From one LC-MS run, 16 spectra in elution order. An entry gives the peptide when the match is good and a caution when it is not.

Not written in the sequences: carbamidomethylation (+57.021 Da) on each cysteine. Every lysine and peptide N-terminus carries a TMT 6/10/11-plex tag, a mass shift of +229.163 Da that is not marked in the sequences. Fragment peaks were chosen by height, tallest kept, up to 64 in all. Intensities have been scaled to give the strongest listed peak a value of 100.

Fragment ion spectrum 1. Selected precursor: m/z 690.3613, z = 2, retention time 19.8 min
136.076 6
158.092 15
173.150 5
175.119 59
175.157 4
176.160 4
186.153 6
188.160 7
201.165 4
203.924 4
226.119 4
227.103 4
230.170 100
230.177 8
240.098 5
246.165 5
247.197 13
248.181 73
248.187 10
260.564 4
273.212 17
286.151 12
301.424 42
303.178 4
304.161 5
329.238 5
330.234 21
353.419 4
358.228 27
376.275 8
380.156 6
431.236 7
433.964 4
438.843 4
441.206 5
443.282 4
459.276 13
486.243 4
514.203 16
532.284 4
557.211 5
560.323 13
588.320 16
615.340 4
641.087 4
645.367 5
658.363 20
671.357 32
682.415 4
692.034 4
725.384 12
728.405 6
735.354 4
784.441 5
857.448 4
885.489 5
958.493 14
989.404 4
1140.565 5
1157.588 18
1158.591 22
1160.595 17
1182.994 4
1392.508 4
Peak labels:
175.119  y1
303.178  y2
431.236  y3
532.284  y4
645.367  y5
358.228  b1
459.276  b2
588.320  b3
735.354  b4
158.092  y1-NH3
286.151  y2-NH3
728.405  y6-CH4SO
857.448  y7-CH4SO
958.493  y8-CH4SO
671.357  b4-CH4SO
784.441  b5-CH4SO
885.489  b6-CH4SO
330.234  a1
560.323  a3
658.363  precursor-CH4SO^2
230.170  intact tag
Sequences that fit: {"QTEM[+15.9949]LTQQR": "99%"}
Chemical formula: C53[13C]4H99N16[15N]O20S

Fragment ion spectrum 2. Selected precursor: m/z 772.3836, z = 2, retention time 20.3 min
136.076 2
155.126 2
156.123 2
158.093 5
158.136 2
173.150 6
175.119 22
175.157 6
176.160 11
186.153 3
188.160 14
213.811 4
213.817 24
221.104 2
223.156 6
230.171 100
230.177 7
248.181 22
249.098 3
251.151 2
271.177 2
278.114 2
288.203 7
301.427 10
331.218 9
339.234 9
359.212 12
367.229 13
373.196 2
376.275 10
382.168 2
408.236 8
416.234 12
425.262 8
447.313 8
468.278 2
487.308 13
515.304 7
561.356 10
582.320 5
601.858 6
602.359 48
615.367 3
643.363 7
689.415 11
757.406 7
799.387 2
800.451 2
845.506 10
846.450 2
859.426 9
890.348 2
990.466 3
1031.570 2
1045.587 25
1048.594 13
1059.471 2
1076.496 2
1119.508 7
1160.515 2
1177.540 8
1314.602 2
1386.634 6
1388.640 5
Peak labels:
175.119  y1
288.203  y2
425.262  y3
799.387  y6
1076.496  y8
1177.540  y9
367.229  b1
468.278  b2
582.320  b3
859.426  b5
990.466  b6
1119.508  b7
158.093  y1-NH3
271.177  y2-NH3
408.236  y3-NH3
1059.471  y8-NH3
1160.515  y9-NH3
339.234  a1
136.076  imm Y
230.171  intact tag
Sequences that fit: {"HTNYNMEHIR": "99%"}
Chemical formula: C63[13C]4H103N20[15N]O19S

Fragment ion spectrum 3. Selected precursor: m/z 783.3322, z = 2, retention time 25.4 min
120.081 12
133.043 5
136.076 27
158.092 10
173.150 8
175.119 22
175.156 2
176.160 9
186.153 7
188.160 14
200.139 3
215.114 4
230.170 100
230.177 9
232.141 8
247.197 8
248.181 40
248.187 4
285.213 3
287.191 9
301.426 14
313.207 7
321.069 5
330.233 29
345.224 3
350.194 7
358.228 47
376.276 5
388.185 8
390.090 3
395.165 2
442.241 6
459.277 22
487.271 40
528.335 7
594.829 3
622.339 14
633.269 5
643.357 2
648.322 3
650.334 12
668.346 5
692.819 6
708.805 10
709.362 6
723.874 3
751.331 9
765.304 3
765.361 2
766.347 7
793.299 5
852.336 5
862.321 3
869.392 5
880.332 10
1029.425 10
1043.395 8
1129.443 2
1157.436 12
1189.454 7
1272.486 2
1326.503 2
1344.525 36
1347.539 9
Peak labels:
175.119  y1
232.141  y2
345.224  y3
709.362  y6
869.392  y7
1029.425  y8
1189.454  y9
158.092  y1-NH3
215.114  y2-NH3
442.241  y4-NH3
633.269  b3-CH4SO
793.299  b4-CH4SO
880.332  b5-CH4SO
1043.395  b6-CH4SO
1157.436  b7-CH4SO
751.331  precursor-CH4SO^2
133.043  imm C(cam)
136.076  imm Y
230.170  intact tag
Sequences that fit: {"M[+15.9949]CCCSYNIGR": "99%"}
Chemical formula: C58[13C]4H101N18[15N]O20S4

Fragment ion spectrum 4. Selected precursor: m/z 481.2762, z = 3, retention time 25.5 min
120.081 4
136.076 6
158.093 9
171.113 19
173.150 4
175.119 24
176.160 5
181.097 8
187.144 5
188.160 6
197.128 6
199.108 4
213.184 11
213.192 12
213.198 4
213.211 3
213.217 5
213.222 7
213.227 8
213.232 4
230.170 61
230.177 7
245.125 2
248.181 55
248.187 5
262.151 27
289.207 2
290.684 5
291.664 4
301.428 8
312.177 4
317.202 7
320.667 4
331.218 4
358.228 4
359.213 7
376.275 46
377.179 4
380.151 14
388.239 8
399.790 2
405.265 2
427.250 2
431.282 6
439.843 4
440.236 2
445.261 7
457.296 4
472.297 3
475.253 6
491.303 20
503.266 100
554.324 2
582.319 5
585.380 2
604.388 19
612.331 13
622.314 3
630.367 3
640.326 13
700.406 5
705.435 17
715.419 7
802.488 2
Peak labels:
376.275  y1
491.303  y2
604.388  y3
705.435  y4
802.488  y5
317.202  b1
388.239  b2
503.266  b3
640.326  b4
320.667  b4^2
622.314  b4-H2O
289.207  a1
612.331  a4
230.170  intact tag
Sequences that fit: {"SADHPTLDK": "99%"}
Chemical formula: C57[13C]8H106N14[15N]2O20

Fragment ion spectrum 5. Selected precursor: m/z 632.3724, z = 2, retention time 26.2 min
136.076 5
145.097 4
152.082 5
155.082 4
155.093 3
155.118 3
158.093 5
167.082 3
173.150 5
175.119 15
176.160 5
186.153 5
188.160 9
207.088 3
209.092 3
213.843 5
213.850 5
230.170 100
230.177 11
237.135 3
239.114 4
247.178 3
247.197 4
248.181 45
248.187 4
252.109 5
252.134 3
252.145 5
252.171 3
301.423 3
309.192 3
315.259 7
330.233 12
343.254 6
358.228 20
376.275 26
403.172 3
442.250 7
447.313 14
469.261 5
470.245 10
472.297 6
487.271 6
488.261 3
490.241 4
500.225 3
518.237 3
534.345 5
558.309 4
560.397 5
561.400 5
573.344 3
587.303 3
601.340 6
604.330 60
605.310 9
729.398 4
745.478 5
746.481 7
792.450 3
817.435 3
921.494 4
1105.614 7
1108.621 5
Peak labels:
376.275  y1
447.313  y2
534.345  y3
343.254  b1
472.297  b2
601.340  b3
729.398  b4
315.259  a1
573.344  a3
230.170  intact tag
Sequences that fit: {"LEEQSAK via the M+1 peak": "80%"}

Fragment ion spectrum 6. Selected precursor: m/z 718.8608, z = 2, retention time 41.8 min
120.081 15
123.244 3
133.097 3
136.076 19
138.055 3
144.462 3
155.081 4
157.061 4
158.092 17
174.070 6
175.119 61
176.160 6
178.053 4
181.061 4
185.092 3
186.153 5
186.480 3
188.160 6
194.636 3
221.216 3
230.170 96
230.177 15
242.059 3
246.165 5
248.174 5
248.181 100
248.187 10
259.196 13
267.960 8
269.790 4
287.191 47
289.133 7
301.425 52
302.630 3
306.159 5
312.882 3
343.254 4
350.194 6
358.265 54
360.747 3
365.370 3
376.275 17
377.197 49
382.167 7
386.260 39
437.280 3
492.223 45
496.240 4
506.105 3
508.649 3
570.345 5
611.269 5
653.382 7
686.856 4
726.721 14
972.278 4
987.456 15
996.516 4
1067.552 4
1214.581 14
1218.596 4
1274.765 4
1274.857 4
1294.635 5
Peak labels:
175.119  y1
306.159  y2
377.197  y3
492.223  y4
287.191  b1
386.260  b2
570.345  b4
158.092  y1-NH3
289.133  y2-NH3
987.456  y9-CH4SO
653.382  b5-CH4SO
996.516  b8-CH4SO
1067.552  b9-CH4SO
259.196  a1
358.265  a2
686.856  precursor-CH4SO^2
230.170  intact tag
Sequences that fit: {"GVPSM[+15.9949]LDDAMR": "99%"}
Chemical formula: C56[13C]4H102N15[15N]O20S2

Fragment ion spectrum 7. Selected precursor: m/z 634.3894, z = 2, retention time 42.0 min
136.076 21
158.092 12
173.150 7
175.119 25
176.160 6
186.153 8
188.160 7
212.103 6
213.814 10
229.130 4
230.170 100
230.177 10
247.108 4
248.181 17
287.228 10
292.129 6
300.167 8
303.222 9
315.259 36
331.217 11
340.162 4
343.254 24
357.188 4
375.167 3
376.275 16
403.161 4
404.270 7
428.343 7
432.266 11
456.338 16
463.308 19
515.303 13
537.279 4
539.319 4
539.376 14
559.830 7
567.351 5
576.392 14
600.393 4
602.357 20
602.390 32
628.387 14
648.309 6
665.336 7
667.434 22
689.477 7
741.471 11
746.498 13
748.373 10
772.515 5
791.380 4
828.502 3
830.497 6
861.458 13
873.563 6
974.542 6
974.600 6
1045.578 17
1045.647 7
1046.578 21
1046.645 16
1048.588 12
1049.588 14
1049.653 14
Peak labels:
376.275  y1
463.308  y2
576.392  y3
689.477  y4
331.217  b1
432.266  b2
772.515  y5-CH4SO
873.563  y6-CH4SO
515.303  b3-CH4SO
628.387  b4-CH4SO
741.471  b5-CH4SO
828.502  b6-CH4SO
303.222  a1
404.270  a2
602.390  precursor-CH4SO^2
230.170  intact tag
Sequences that fit: {"TTM[+15.9949]LLSK": "90%"}
Chemical formula: C50[13C]8H104N10[15N]2O16S

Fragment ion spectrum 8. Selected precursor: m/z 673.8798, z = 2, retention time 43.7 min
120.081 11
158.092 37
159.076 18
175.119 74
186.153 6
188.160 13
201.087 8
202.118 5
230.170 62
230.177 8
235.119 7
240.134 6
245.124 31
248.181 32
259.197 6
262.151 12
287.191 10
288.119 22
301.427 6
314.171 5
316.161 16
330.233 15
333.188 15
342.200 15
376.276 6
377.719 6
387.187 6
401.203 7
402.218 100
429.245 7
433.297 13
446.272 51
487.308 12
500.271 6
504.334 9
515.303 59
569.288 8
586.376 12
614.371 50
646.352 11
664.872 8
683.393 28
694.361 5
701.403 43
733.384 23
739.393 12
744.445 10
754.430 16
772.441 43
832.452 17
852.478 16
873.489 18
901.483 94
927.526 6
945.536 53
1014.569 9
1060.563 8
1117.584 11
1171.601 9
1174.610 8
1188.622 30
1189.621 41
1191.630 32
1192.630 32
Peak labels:
175.119  y1
262.151  y2
333.188  y3
446.272  y4
646.352  y6
733.384  y7
832.452  y8
945.536  y9
1060.563  y10
287.191  b1
402.218  b2
515.303  b3
614.371  b4
701.403  b5
772.441  b6
901.483  b7
1014.569  b8
158.092  y1-NH3
245.124  y2-NH3
316.161  y3-NH3
429.245  y4-NH3
927.526  y9-H2O
683.393  b5-H2O
754.430  b6-H2O
259.197  a1
487.308  a3
586.376  a4
744.445  a6
873.489  a7
664.872  precursor-H2O^2
159.076  SA internal
201.087  AE internal
288.119  SAE internal
314.171  AEI internal
387.187  VSAE internal
401.203  SAEI internal
230.170  intact tag
Sequences that fit: {"GDLVSAEIASR": "99%"}
Chemical formula: C54[13C]4H100N15[15N]O20

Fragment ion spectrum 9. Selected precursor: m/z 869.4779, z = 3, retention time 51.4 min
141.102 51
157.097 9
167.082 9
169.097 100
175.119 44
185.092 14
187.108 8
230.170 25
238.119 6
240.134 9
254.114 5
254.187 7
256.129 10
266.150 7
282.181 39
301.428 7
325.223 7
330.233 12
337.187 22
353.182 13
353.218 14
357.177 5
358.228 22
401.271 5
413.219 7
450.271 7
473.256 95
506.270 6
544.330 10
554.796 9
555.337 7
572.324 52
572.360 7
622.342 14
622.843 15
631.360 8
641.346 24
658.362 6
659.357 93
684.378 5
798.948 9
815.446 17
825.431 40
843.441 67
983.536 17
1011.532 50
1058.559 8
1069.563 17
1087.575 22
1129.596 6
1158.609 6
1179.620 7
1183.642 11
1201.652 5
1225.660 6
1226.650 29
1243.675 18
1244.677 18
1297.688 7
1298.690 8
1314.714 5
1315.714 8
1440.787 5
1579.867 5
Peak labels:
175.119  y1
572.360  y4
1243.675  y11
622.342  y11^2
1314.714  y12
358.228  b1
473.256  b2
572.324  b3
659.357  b4
843.441  b6
1011.532  b8
1179.620  b10
555.337  y4-NH3
684.378  y5-NH3
1058.559  y9-NH3
1129.596  y10-NH3
1225.660  y11-H2O
1226.650  y11-NH3
1297.688  y12-NH3
641.346  b4-H2O
825.431  b6-H2O
330.233  a1
544.330  a3
631.360  a4
815.446  a6
983.536  a8
141.102  PA-CO internal
157.097  SP-CO internal
167.082  SP-H2O internal
169.097  PA internal
185.092  SP internal
187.108  VS internal
238.119  SPA-H2O internal
240.134  APA internal
256.129  SPA internal
266.150  PAP internal
282.181  PAL internal
337.187  PAPA internal
353.182  PSPA internal
353.218  APAL internal
357.177  VEQ internal
450.271  PAPAL internal
230.170  intact tag
622.843  y11^2 isotope
1244.677  y11 isotope
1298.690  y12-NH3 isotope
1315.714  y12 isotope
Sequences that fit: {"QDVSPSPAPALAPASTSVEQLRR": "99%"}
Chemical formula: C109[13C]4H189N32[15N]O37

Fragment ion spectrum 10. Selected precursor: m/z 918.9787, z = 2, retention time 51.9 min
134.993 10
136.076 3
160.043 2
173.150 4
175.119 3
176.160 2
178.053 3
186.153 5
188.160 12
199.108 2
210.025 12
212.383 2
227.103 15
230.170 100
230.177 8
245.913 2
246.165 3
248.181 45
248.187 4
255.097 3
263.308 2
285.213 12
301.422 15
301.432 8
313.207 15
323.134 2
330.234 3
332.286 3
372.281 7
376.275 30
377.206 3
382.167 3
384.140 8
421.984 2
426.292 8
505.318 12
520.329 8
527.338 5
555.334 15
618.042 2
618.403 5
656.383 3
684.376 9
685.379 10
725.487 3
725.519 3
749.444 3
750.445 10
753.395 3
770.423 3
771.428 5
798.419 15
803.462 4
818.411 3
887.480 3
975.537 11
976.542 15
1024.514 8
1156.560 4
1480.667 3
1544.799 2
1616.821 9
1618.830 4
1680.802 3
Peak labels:
376.275  y1
505.318  y2
618.403  y3
749.444  y4
975.537  y6
377.206  b1
426.292  b2-CH4SO
555.334  b3-CH4SO
684.376  b4-CH4SO
798.419  b5-CH4SO
1024.514  b7-CH4SO
230.170  intact tag
Sequences that fit: {"M[+15.9949]LEENPEMLEK": "90%"}
Chemical formula: C73[13C]8H135N15[15N]2O26S2

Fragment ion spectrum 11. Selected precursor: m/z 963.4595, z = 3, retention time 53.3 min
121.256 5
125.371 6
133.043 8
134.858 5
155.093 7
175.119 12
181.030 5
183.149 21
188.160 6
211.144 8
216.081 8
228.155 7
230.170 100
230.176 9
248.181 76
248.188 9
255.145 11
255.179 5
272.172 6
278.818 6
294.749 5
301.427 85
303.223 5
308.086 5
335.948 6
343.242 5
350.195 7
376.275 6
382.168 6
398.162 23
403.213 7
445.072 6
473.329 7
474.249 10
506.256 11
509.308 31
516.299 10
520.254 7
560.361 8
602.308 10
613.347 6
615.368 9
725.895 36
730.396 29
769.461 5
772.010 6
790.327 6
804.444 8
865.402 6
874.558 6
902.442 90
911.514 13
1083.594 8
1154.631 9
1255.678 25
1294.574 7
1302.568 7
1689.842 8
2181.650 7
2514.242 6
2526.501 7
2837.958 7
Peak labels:
175.119  y1
272.172  y2
403.213  y3
474.249  y4
602.308  y5
911.514  y8
1083.594  y10
1154.631  y11
1255.678  y12
1689.842  y16
516.299  b3
615.368  b4
730.396  b5
902.442  b7
520.254  b8^2
255.145  y2-NH3
303.223  a1
509.308  PLVQA internal
133.043  imm C(cam)
230.170  intact tag
Sequences that fit: {"TQGVDGDHCMTSDTATAPLVQAMPR": "99%"}
Chemical formula: C115[13C]4H195N34[15N]O42S3

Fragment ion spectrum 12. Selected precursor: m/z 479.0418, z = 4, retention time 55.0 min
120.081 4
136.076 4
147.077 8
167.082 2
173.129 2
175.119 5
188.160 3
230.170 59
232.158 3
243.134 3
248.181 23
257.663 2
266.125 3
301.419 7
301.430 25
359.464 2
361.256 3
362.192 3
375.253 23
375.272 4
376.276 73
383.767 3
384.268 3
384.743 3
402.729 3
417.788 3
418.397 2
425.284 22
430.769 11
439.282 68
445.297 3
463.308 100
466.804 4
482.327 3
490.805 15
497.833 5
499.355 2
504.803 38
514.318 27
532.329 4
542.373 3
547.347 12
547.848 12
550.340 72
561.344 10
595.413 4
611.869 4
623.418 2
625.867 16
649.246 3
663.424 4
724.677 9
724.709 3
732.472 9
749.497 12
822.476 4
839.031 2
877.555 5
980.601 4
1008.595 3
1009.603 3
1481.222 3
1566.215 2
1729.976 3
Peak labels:
376.276  y1
463.308  y2
232.158  y2^2
550.340  y3
663.424  y4
499.355  b2
749.497  b4
375.253  b4^2
877.555  b5
439.282  b5^2
1008.595  b6
504.803  b6^2
561.344  b7^2
625.867  b8^2
445.297  y2-H2O
532.329  y3-H2O
482.327  b2-NH3
595.413  b3-NH3
732.472  b4-NH3
430.769  b5-NH3^2
980.601  a6
243.134  IE internal
266.125  HQ internal
230.170  intact tag
1009.603  b6 isotope
Sequences that fit: {"LRLHQMIELSSK": "99%"}
Chemical formula: C79[13C]8H151N21[15N]2O22S

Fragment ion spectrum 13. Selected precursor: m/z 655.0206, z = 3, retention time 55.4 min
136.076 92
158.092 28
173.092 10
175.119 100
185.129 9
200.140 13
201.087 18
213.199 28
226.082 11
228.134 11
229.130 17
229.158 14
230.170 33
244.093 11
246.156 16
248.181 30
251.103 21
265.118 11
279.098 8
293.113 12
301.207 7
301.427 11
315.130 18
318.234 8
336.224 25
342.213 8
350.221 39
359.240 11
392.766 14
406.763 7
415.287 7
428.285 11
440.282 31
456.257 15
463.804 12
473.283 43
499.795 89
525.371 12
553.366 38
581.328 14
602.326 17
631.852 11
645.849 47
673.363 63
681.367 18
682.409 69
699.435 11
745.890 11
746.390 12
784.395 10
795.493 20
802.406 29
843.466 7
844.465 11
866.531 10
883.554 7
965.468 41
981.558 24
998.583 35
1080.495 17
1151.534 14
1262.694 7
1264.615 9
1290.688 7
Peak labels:
175.119  y1
246.156  y2
359.240  y3
473.283  y4
602.326  y5
673.363  y6
802.406  y7
965.468  y8
1080.495  y9
1151.534  y10
1264.615  y11
301.207  b1
229.158  b2^2
699.435  b4
350.221  b4^2
406.763  b5^2
883.554  b6
998.583  b7
499.795  b7^2
581.328  b8^2
1290.688  b9
645.849  b9^2
681.367  b10^2
745.890  b11^2
158.092  y1-NH3
229.130  y2-NH3
342.213  y3-NH3
456.257  y4-NH3
784.395  y7-H2O
440.282  b2-NH3
553.366  b3-NH3
682.409  b4-NH3
795.493  b5-NH3
866.531  b6-NH3
981.558  b7-NH3
1262.694  a9
173.092  EA-CO internal
185.129  LA internal
200.140  NL-CO internal
201.087  EA internal
226.082  EN-H2O internal
228.134  NL internal
244.093  EN internal
251.103  DY-CO internal
265.118  YE-CO internal
279.098  DY internal
293.113  YE internal
315.130  AEN internal
136.076  imm Y
230.170  intact tag
746.390  b11^2 isotope
Sequences that fit: {"ARLELADYEAENLAR": "99%"}
Chemical formula: C82[13C]4H140N23[15N]O28

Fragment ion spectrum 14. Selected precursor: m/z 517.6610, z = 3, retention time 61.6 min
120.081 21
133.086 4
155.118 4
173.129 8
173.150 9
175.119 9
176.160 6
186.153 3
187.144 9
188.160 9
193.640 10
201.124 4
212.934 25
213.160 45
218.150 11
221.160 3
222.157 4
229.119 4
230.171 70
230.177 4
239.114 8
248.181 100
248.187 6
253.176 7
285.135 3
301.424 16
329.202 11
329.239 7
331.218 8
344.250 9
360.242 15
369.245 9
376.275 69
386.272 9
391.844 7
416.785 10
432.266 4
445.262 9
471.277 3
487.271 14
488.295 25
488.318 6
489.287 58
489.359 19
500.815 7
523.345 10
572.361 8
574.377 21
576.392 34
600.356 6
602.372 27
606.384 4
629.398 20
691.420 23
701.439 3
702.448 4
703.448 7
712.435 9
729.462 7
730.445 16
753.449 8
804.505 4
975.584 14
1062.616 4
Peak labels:
376.275  y1
489.359  y2
576.392  y3
691.420  y4
804.505  y5
386.272  b1
193.640  b1^2
975.584  b6
488.295  b6^2
1062.616  b7
500.815  y7-H2O^2
629.398  b3-NH3
729.462  b4-H2O
730.445  b4-NH3
120.081  imm F
230.171  intact tag
Sequences that fit: {"RFLTIDSIK": "99%"}
Chemical formula: C66[13C]8H125N15[15N]2O18

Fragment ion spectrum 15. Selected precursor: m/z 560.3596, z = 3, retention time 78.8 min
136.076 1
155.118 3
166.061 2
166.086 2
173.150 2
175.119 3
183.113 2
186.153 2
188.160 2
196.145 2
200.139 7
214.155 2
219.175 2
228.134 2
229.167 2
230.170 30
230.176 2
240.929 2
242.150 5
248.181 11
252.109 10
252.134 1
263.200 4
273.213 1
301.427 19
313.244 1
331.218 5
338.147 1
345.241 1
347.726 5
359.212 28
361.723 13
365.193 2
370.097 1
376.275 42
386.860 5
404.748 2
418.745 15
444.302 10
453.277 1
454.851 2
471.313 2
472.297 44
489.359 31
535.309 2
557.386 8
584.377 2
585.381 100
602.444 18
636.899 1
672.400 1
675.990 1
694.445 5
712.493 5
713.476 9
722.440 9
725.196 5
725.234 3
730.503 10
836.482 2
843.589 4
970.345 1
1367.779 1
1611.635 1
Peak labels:
376.275  y1
489.359  y2
602.444  y3
730.503  y4
843.589  y5
359.212  b1
472.297  b2
585.381  b3
722.440  b4
361.723  b4^2
836.482  b5
418.745  b5^2
712.493  y4-H2O
713.476  y4-NH3
331.218  a1
444.302  a2
557.386  a3
694.445  a4
200.139  NI-CO internal
214.155  IQ-CO internal
228.134  NI internal
242.150  IQ internal
252.109  HN internal
365.193  LHN internal
230.170  intact tag
Sequences that fit: {"EILHNIQLLK": "99%"}
Chemical formula: C72[13C]8H137N17[15N]2O19

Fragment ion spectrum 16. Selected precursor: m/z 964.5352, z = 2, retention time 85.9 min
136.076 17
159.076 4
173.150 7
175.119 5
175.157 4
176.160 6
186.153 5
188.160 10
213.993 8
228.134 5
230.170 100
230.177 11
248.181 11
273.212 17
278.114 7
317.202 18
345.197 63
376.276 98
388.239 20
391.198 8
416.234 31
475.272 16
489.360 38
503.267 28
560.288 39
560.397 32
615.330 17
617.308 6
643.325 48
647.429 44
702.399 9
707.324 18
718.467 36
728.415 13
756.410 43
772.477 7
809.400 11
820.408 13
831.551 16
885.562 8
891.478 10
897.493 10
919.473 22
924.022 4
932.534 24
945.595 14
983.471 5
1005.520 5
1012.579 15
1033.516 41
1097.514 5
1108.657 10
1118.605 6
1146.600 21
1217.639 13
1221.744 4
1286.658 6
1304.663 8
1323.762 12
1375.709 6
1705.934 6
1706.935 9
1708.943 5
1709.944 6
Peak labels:
376.276  y1
489.360  y2
560.397  y3
647.429  y4
718.467  y5
831.551  y6
945.595  y7
1108.657  y8
1221.744  y9
345.197  b1
416.234  b2
503.267  b3
560.288  b4
707.324  b5
820.408  b6
983.471  b7
1097.514  b8
643.325  b5-CH4SO
756.410  b6-CH4SO
919.473  b7-CH4SO
1033.516  b8-CH4SO
1146.600  b9-CH4SO
1217.639  b10-CH4SO
1304.663  b11-CH4SO
1375.709  b12-CH4SO
317.202  a1
388.239  a2
475.272  a3
932.534  precursor-CH4SO^2
159.076  AS internal
228.134  NL internal
278.114  YN internal
391.198  LYN internal
136.076  imm Y
230.170  intact tag
Sequences that fit: {"DASGM[+15.9949]LYNLASAIK": "99%"}
Chemical formula: C79[13C]8H144N18[15N]2O26S

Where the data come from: Derived from Mus musculus. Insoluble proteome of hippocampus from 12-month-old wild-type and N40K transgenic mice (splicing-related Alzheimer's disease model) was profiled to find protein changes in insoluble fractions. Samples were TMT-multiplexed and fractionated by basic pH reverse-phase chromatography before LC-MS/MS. Sample conditions: run type: fraction series; material: hippocampus; time: 12 months of age; extract: RIPA-insoluble fraction (8 M urea, 2% SDS); tmt mix: wild type and N40K transgenic; fraction: 33. Proteins were cut into peptides with trypsin. The instrument was Q Exactive HF, and the fragmentation method was HCD.